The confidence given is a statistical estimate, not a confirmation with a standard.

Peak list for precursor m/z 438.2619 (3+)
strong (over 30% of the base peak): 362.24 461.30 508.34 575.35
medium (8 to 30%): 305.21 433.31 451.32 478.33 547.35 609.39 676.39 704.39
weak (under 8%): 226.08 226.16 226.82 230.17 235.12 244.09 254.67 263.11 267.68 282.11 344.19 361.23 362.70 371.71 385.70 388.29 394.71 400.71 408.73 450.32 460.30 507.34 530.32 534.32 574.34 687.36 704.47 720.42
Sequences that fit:
1. [TMTpro]-GVNETGK[TMTpro] (98%)
Monoisotopic mass: 1311.7644 Da
Error: -0.4 ppm
Matched intensity: 84%
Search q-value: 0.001
Protein match: succinate dehydrogenase (sdhA, Q6MRQ0)
Protein positions: 348-354
Protein's organism: Bdellovibrio bacteriovorus
Observed mass: 1311.764 Da
Stretches of unproven order: none
Fragment matches:
| m/z | ion |
|---|---|
| 508.34 | y2 |
| 362.24 | b1 |
| 575.35 | b3 |
| 461.30 | b2 |
| 451.32 | y1 |
| 704.39 | b4 |
| 609.39 | y3 |
| 433.31 | a2 |
| 305.21 | whole tag |
| 676.39 | a4 |
| 547.35 | a3 |
| 226.16 | y1 2+ |
| 226.08 | int NE-H2O |
| 720.42 | y4-H2O |
| 244.09 | int NE |
| 254.67 | y2 2+ |
| 687.36 | b4-NH3 |

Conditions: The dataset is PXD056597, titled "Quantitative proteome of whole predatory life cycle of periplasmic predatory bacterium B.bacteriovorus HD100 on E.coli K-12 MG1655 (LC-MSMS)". The sample comes from Bdellovibrio bacteriovorus HD100. The proteins underwent trypsin digestion. The peptides were measured on Orbitrap Fusion Lumos.